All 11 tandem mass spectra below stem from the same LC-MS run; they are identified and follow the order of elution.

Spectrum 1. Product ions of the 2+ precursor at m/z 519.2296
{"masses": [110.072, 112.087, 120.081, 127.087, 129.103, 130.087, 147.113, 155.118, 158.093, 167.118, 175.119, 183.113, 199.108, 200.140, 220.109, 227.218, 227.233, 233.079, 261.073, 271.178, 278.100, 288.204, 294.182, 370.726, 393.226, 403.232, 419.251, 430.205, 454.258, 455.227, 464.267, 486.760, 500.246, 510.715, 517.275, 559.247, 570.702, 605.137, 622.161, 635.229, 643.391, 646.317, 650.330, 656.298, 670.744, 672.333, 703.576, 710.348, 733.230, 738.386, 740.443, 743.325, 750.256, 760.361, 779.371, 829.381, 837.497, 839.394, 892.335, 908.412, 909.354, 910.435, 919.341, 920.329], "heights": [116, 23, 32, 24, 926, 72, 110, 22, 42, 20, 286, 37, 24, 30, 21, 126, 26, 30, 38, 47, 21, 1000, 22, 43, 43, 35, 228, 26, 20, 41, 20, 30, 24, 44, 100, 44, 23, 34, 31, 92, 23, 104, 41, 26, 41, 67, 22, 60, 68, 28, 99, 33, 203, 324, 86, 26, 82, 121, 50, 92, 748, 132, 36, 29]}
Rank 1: KC[+45.9877]NENDIR - 90%
Measured neutral mass: 1036.445 Da
Interpreted peaks: {"175.119": "y1 +R", "288.204": "y2 +I", "403.232": "y3 +D", "517.275": "y4 +N", "646.317": "y5 +E", "760.361": "y6 +N", "909.354": "y7 +C[+45.9877]", "278.100": "b2 +KC[+45.9877]", "635.229": "b5 +NEN", "750.256": "b6 +D", "158.093": "y1-NH3", "271.178": "y2-NH3", "500.246": "y4-NH3", "892.335": "y7-NH3", "261.073": "b2-NH3", "733.230": "b6-NH3", "510.715": "prec-NH3^2", "112.087": "imm. R-NH3"}
Likely also present: KEEGEAFAR (2+, m/z 518.76): y3 393.226, y6 650.330, y7 779.371, y8 908.412

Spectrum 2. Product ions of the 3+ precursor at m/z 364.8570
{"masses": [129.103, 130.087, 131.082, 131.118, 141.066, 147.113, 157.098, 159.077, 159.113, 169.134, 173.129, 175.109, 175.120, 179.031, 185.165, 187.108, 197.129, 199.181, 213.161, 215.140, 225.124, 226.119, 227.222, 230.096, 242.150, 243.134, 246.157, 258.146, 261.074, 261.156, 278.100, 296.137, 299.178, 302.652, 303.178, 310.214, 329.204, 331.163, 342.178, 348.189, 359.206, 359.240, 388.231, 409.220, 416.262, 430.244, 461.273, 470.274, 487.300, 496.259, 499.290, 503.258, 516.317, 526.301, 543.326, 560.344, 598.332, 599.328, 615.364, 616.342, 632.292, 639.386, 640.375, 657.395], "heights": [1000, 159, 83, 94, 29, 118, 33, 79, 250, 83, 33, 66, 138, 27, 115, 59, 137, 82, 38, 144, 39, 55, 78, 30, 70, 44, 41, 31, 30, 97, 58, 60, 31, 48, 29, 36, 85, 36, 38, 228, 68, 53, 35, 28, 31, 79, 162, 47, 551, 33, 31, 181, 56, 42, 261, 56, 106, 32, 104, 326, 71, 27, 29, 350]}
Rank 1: TGC[+45.9877]KPVISNK - 90%
Measured neutral mass: 1091.549 Da
Interpreted peaks: {"147.113": "y1 +K", "261.156": "y2 +N", "131.082": "y2^2", "348.189": "y3 +S", "461.273": "y4 +I", "560.344": "y5 +V", "657.395": "y6 +P", "329.204": "y6^2", "496.259": "y9^2 +GC[+45.9877]K", "159.077": "b2 +TG", "632.292": "b6", "129.103": "y1-H2O", "130.087": "y1-NH3", "331.163": "y3-NH3", "639.386": "y6-H2O", "640.375": "y6-NH3", "141.066": "b2-H2O", "310.214": "int. PVI"}

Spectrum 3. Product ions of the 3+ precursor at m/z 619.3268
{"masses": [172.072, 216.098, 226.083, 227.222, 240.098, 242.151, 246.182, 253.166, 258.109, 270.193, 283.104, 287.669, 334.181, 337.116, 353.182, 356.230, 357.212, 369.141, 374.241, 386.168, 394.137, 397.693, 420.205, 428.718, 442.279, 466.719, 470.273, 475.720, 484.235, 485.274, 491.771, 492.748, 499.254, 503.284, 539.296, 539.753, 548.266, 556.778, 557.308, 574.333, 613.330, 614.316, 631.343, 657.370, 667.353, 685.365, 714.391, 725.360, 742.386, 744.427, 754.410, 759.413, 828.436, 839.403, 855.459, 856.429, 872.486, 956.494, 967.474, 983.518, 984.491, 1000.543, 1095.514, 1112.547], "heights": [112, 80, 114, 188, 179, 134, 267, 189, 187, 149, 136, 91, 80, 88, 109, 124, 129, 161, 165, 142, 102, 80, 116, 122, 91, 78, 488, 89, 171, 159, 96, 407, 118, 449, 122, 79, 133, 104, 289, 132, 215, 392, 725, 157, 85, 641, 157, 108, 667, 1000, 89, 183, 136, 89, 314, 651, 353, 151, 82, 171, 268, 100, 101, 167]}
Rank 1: LRAESQGNQQLQEQVK - 99%
PTMs: none | Formula: C76H130N26O28 | Matched intensity: 85% | Bond coverage: 12 of 15 | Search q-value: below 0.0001 | Measured neutral mass: 1854.959 Da
Interpreted peaks: {"246.182": "y2 +VK", "374.241": "y3 +Q", "503.284": "y4 +E", "631.343": "y5 +Q", "744.427": "y6 +L", "872.486": "y7 +Q", "1000.543": "y8 +Q", "270.193": "b2 +LR", "470.273": "b4 +AE", "557.308": "b5 +S", "685.365": "b6 +Q", "742.386": "b7 +G", "856.429": "b8 +N", "428.718": "b8^2", "984.491": "b9 +Q", "492.748": "b9^2", "1112.547": "b10 +Q", "556.778": "b10^2", "356.230": "y3-H2O", "357.212": "y3-NH3", "485.274": "y4-H2O", "614.316": "y5-NH3", "855.459": "y7-NH3", "983.518": "y8-NH3", "491.771": "y8-H2O^2", "253.166": "b2-NH3", "539.296": "b5-H2O", "667.353": "b6-H2O", "334.181": "b6-H2O^2", "725.360": "b7-NH3", "839.403": "b8-NH3", "420.205": "b8-NH3^2", "484.235": "b9-NH3^2", "1095.514": "b10-NH3", "548.266": "b10-NH3^2", "442.279": "a4", "657.370": "a6", "714.391": "a7", "828.436": "a8", "956.494": "a9", "172.072": "int. GN", "216.098": "int. SQ", "240.098": "int. QE-H2O", "242.151": "int. QL", "258.109": "int. QE", "386.168": "int. QEQ", "499.254": "int. QLQE"}

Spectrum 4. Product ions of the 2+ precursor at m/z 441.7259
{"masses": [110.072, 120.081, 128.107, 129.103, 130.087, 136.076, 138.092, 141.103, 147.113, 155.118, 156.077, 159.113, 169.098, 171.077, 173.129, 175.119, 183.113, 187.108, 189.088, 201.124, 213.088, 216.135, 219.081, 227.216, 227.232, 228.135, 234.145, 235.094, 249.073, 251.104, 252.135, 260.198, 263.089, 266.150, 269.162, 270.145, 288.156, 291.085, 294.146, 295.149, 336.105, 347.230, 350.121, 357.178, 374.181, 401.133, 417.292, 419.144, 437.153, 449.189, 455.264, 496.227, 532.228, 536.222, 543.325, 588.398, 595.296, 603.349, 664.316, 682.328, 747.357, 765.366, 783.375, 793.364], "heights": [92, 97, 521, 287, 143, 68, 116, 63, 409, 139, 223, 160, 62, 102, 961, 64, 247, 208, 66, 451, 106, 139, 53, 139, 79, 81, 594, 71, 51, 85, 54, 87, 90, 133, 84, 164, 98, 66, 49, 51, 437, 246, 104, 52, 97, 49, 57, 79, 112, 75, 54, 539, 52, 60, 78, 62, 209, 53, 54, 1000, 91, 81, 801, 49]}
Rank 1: VTSVC[+45.9877]LSK - 90%
Measured neutral mass: 881.437 Da
Interpreted peaks: {"147.113": "y1 +K", "234.145": "y2 +S", "347.230": "y3 +L", "496.227": "y4 +C[+45.9877]", "595.296": "y5 +V", "682.328": "y6 +S", "783.375": "y7 +T", "201.124": "b2 +VT", "288.156": "b3 +S", "536.222": "b5 +VC[+45.9877]", "129.103": "y1-H2O", "130.087": "y1-NH3", "216.135": "y2-H2O", "664.316": "y6-H2O", "765.366": "y7-H2O", "183.113": "b2-H2O", "270.145": "b3-H2O", "173.129": "a2", "159.113": "int. SV-CO", "169.098": "int. SV-H2O", "171.077": "int. TS-H2O", "187.108": "int. SV", "189.088": "int. TS", "235.094": "int. C[+45.9877]L-CO", "249.073": "int. VC[+45.9877]", "263.089": "int. C[+45.9877]L", "336.105": "int. SVC[+45.9877]", "350.121": "int. C[+45.9877]LS", "437.153": "int. TSVC[+45.9877]", "449.189": "int. SVC[+45.9877]L"}

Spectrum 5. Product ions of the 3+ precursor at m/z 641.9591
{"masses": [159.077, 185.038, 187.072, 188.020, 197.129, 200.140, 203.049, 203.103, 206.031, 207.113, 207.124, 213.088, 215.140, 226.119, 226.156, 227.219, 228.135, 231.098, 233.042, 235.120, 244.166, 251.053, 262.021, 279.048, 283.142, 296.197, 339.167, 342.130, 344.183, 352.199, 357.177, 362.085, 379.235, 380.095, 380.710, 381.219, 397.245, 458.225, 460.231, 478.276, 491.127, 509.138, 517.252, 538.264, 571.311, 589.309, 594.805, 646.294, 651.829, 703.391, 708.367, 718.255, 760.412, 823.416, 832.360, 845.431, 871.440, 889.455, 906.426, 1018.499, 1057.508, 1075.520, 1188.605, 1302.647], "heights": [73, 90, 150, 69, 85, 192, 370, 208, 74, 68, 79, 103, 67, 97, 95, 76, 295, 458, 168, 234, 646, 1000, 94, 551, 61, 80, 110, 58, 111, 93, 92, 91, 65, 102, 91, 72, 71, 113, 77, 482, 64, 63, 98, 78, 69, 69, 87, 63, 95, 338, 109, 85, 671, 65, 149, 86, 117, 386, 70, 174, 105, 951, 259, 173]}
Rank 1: C[+45.9877]ETELNLGEEGPQPHPK - 90%
Measured neutral mass: 1922.855 Da
Interpreted peaks: {"244.166": "y2 +PK", "478.276": "y4 +PH", "703.391": "y6 +PQ", "352.199": "y6^2", "760.412": "y7 +G", "380.710": "y7^2", "889.455": "y8 +E", "1018.499": "y9 +E", "1075.520": "y10 +G", "538.264": "y10^2", "1188.605": "y11 +L", "594.805": "y11^2", "1302.647": "y12 +N", "651.829": "y12^2", "708.367": "y13^2 +L", "823.416": "y15^2 +TE", "279.048": "b2 +C[+45.9877]E", "380.095": "b3 +T", "509.138": "b4 +E", "226.156": "y2-H2O", "589.309": "y5-NH3", "871.440": "y8-H2O", "1057.508": "y10-H2O", "362.085": "b3-H2O", "491.127": "b4-H2O", "718.255": "b6-H2O", "251.053": "a2", "159.077": "int. GE-CO", "187.072": "int. GE", "200.140": "int. LN-CO", "203.103": "int. ET-CO", "207.124": "int. PH-CO", "213.088": "int. ET-H2O", "226.119": "int. PQ", "228.135": "int. LN", "231.098": "int. ET", "235.120": "int. PH", "283.142": "int. GPQ", "339.167": "int. ELN-H2O", "344.183": "int. TEL", "357.177": "int. ELN", "458.225": "int. TELN", "460.231": "int. PQPH"}

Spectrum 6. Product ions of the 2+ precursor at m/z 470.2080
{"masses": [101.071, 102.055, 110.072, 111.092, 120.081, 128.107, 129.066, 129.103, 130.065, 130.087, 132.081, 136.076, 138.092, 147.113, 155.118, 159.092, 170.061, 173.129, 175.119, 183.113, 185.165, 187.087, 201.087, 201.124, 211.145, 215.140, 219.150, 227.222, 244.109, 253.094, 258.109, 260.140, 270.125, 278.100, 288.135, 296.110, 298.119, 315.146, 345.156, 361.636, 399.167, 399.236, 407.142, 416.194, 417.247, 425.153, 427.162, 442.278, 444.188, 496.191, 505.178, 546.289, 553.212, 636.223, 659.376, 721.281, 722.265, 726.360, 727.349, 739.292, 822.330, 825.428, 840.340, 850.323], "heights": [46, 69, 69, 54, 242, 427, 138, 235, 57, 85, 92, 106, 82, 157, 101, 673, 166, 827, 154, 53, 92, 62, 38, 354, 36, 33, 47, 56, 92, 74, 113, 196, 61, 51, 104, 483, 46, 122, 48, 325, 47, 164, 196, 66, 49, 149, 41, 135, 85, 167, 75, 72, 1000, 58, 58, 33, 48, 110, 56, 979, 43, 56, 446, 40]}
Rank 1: VTWGAEC[+45.9877]K - 90%
Measured neutral mass: 938.401 Da
Interpreted peaks: {"147.113": "y1 +K", "296.110": "y2 +C[+45.9877]", "425.153": "y3 +E", "496.191": "y4 +A", "553.212": "y5 +G", "739.292": "y6 +W", "840.340": "y7 +T", "201.124": "b2 +VT", "129.103": "y1-H2O", "130.087": "y1-NH3", "278.100": "y2-H2O", "407.142": "y3-H2O", "721.281": "y6-H2O", "722.265": "y6-NH3", "361.636": "y6-NH3^2", "822.330": "y7-H2O", "183.113": "b2-H2O", "173.129": "a2", "101.071": "int. GA-CO", "129.066": "int. GA", "201.087": "int. AE", "244.109": "int. WG", "258.109": "int. GAE", "260.140": "int. TW-CO", "270.125": "int. TW-H2O", "288.135": "int. TW", "315.146": "int. WGA", "345.156": "int. TWG", "416.194": "int. TWGA", "444.188": "int. WGAE", "102.055": "imm. E", "159.092": "imm. W"}

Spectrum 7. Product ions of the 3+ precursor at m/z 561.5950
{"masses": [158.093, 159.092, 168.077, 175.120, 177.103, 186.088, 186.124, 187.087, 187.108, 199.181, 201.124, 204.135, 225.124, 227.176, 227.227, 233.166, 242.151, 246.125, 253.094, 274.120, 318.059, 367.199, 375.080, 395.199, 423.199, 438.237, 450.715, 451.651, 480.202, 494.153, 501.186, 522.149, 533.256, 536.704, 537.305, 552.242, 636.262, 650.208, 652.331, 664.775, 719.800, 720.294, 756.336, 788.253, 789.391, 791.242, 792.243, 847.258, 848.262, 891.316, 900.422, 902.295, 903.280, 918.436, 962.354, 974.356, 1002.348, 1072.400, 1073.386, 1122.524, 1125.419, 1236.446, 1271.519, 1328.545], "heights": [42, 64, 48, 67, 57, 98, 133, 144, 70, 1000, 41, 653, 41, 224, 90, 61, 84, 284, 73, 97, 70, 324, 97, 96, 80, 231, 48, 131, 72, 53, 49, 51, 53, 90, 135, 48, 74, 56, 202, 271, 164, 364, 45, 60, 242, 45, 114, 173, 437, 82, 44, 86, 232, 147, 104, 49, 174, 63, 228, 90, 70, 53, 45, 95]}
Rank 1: LLQGC[+45.9877]GFEHDVAYGK - 90%
Measured neutral mass: 1681.763 Da
Interpreted peaks: {"204.135": "y2 +GK", "367.199": "y3 +Y", "438.237": "y4 +A", "537.305": "y5 +V", "652.331": "y6 +D", "789.391": "y7 +H", "395.199": "y7^2", "918.436": "y8 +E", "533.256": "y9^2 +F", "1122.524": "y10 +G", "1271.519": "y11 +C[+45.9877]", "636.262": "y11^2", "1328.545": "y12 +G", "664.775": "y12^2", "227.176": "b2 +LL", "186.124": "y2-H2O", "187.108": "y2-NH3", "900.422": "y8-H2O", "450.715": "y8-H2O^2", "719.800": "y13-H2O^2", "720.294": "y13-NH3^2", "199.181": "a2", "158.093": "int. QG-CO", "186.088": "int. QG", "242.151": "int. LQ", "253.094": "int. HD", "423.199": "int. HDVA"}

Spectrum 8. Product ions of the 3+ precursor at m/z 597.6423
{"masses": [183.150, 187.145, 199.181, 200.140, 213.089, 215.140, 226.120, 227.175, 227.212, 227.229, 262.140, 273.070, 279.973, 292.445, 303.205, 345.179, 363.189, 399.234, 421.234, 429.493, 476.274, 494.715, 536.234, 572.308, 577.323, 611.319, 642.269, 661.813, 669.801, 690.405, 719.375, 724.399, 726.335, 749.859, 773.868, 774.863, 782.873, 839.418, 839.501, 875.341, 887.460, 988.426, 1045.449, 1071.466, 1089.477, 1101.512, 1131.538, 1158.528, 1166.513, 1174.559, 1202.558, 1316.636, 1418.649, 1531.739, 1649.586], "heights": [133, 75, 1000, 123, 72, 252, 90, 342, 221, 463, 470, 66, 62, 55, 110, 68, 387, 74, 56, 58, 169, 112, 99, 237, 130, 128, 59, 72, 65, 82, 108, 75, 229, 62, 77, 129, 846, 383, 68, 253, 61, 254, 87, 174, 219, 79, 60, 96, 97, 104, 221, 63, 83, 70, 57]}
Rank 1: ILLERPDC[+45.9877]DLTLTDK - 90%
Measured neutral mass: 1789.905 Da
Interpreted peaks: {"262.140": "y2 +DK", "363.189": "y3 +T", "476.274": "y4 +L", "577.323": "y5 +T", "690.405": "y6 +L", "1166.513": "y10", "661.813": "y11^2 +R", "726.335": "y12^2 +E", "782.873": "y13^2 +L", "839.418": "y14^2 +L", "227.175": "b2 +IL", "1101.512": "b9", "345.179": "y3-H2O", "773.868": "y13-H2O^2", "199.181": "a2", "187.145": "int. LT-CO", "213.089": "int. PD", "215.140": "int. LT"}

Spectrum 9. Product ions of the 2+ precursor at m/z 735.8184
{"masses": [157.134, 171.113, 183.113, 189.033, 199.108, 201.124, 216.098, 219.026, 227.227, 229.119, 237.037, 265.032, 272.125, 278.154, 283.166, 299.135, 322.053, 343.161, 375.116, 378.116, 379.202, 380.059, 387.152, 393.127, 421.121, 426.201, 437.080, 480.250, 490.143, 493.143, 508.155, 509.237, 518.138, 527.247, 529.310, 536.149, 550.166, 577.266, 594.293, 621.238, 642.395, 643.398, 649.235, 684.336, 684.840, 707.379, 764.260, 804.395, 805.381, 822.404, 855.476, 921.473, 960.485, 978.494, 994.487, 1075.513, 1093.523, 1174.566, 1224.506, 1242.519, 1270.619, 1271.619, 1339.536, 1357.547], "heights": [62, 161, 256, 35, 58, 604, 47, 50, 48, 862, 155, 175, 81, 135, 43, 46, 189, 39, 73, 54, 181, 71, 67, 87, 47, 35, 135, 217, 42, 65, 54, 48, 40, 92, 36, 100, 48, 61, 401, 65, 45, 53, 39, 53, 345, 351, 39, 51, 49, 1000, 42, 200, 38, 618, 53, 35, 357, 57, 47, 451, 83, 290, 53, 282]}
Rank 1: LDC[+45.9877]DGVDINTTMK - 90%
Measured neutral mass: 1469.622 Da
Interpreted peaks: {"278.154": "y2 +MK", "379.202": "y3 +T", "480.250": "y4 +T", "594.293": "y5 +N", "707.379": "y6 +I", "822.404": "y7 +D", "921.473": "y8 +V", "978.494": "y9 +G", "1093.523": "y10 +D", "1242.519": "y11 +C[+45.9877]", "1357.547": "y12 +D", "229.119": "b2 +LD", "378.116": "b3 +C[+45.9877]", "493.143": "b4 +D", "550.166": "b5 +G", "649.235": "b6 +V", "764.260": "b7 +D", "577.266": "y5-NH3", "804.395": "y7-H2O", "805.381": "y7-NH3", "960.485": "y9-H2O", "1075.513": "y10-H2O", "1224.506": "y11-H2O", "1339.536": "y12-H2O", "201.124": "a2", "621.238": "a6", "216.098": "int. NT", "237.037": "int. DC[+45.9877]-CO", "265.032": "int. DC[+45.9877]", "272.125": "int. DGV", "322.053": "int. C[+45.9877]DG", "343.161": "int. DIN", "380.059": "int. DC[+45.9877]D", "387.152": "int. DGVD", "421.121": "int. C[+45.9877]DGV", "437.080": "int. DC[+45.9877]DG"}

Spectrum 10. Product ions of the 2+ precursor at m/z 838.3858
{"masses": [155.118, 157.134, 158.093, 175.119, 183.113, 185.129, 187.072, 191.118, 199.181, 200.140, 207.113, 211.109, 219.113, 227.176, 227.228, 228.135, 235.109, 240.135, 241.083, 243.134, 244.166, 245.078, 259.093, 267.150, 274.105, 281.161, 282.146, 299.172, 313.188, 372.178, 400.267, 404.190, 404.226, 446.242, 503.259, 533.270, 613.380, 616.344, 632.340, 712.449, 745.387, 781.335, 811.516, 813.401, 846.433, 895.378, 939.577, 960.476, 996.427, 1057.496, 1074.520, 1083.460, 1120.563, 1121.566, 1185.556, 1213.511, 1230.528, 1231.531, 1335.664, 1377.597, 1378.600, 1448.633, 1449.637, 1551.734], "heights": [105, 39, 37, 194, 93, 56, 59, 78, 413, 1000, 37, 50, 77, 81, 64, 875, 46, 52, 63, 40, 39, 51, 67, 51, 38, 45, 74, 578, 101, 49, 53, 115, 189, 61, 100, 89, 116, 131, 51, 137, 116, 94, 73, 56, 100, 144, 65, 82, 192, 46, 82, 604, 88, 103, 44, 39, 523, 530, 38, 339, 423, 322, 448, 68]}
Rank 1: NIAFFSTNC[+45.9877]VEGTAR - 90%
Measured neutral mass: 1674.757 Da
Interpreted peaks: {"175.119": "y1 +R", "404.226": "y4 +GTA", "533.270": "y5 +E", "632.340": "y6 +V", "781.335": "y7 +C[+45.9877]", "895.378": "y8 +N", "996.427": "y9 +T", "1083.460": "y10 +S", "1230.528": "y11 +F", "1377.597": "y12 +F", "1448.633": "y13 +A", "228.135": "b2 +NI", "299.172": "b3 +A", "446.242": "b4 +F", "158.093": "y1-NH3", "1213.511": "y11-NH3", "211.109": "b2-NH3", "281.161": "b3-H2O", "282.146": "b3-NH3", "200.140": "a2", "157.134": "int. IA-CO", "185.129": "int. IA", "187.072": "int. EG", "191.118": "int. AF-CO", "207.113": "int. FS-CO", "219.113": "int. AF", "235.109": "int. FS", "1231.531": "y11 M+1", "1378.600": "y12 M+1", "1449.637": "y13 M+1"}

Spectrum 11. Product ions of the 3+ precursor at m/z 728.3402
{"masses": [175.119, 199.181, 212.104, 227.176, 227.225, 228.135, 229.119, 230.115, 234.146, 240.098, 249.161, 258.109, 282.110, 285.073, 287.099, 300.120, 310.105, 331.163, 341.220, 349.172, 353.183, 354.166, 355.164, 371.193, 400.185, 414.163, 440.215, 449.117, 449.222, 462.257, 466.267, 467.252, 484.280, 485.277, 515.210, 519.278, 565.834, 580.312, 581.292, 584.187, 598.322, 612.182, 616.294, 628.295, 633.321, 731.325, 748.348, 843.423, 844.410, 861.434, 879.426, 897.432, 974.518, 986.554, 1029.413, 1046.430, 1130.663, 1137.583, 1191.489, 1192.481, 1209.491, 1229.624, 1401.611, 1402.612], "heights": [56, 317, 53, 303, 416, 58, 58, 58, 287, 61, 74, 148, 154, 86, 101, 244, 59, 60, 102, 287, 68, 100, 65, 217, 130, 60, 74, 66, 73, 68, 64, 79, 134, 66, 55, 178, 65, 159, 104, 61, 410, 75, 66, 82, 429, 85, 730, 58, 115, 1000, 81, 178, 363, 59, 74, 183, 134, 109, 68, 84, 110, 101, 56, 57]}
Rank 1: QELLNPSDC[+45.9877]YILDNGLDSK - 90%
Measured neutral mass: 2181.999 Da
Interpreted peaks: {"234.146": "y2 +SK", "349.172": "y3 +D", "462.257": "y4 +L", "519.278": "y5 +G", "633.321": "y6 +N", "748.348": "y7 +D", "861.434": "y8 +L", "974.518": "y9 +I", "1137.583": "y10 +Y", "1401.611": "y12 +DC[+45.9877]", "258.109": "b2 +QE", "371.193": "b3 +L", "484.280": "b4 +L", "598.322": "b5 +N", "897.432": "b8 +PSD", "1046.430": "b9 +C[+45.9877]", "1209.491": "b10 +Y", "331.163": "y3-H2O", "616.294": "y6-NH3", "731.325": "y7-NH3", "843.423": "y8-H2O", "844.410": "y8-NH3", "240.098": "b2-H2O", "353.183": "b3-H2O", "354.166": "b3-NH3", "466.267": "b4-H2O", "467.252": "b4-NH3", "580.312": "b5-H2O", "581.292": "b5-NH3", "879.426": "b8-H2O", "1029.413": "b9-NH3", "1191.489": "b10-H2O", "230.115": "a2", "199.181": "int. LL-CO", "212.104": "int. NP", "227.176": "int. LL", "228.135": "int. LN", "229.119": "int. LD", "282.110": "int. PSD-H2O", "287.099": "int. DNG", "300.120": "int. PSD", "341.220": "int. LLN", "400.185": "int. LDNG", "414.163": "int. NPSD", "449.117": "int. PSDC[+45.9877]", "612.182": "int. PSDC[+45.9877]Y", "1402.612": "y12 M+1"}

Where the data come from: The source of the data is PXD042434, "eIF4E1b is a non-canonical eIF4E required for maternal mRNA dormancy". Sample origin: Danio rerio. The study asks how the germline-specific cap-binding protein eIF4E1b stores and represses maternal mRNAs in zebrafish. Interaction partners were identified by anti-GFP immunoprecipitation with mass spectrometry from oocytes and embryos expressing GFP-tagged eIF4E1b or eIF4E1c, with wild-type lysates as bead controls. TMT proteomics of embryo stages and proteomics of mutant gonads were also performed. Digestion protease: trypsin. How were the ions fragmented? By HCD.